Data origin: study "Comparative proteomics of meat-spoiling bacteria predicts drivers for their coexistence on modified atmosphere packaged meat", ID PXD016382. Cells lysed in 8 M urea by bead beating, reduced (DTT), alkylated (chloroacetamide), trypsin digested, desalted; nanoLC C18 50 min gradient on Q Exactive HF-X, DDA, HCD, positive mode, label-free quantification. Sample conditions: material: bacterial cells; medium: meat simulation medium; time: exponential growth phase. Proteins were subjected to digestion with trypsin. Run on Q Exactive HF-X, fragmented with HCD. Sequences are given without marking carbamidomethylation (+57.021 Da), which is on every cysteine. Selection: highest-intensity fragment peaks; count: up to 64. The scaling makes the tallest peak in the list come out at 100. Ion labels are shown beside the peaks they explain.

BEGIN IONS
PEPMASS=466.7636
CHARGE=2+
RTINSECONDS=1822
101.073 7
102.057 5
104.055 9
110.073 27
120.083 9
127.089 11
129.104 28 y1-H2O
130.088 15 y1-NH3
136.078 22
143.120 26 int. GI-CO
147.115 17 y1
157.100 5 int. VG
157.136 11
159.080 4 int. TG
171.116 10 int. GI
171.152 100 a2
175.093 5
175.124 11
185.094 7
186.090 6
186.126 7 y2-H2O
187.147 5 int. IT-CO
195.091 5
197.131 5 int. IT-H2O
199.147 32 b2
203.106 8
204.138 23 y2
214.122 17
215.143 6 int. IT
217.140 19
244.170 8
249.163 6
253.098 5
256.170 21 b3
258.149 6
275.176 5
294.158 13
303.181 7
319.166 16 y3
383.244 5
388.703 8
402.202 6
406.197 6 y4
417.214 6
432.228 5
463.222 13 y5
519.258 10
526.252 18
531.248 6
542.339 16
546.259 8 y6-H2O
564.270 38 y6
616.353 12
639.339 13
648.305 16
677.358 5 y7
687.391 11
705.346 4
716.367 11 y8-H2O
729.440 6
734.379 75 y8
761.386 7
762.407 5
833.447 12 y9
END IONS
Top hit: VVGITGSN(deam)GK
Assignment confidence: 99%
Modifications: deamidation on N8 | Elemental formula: C39H69N11O15 | Error: +16.3 ppm | Backbone bonds with an ion: 9 of 9 | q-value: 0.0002 | Stretches of unproven order: none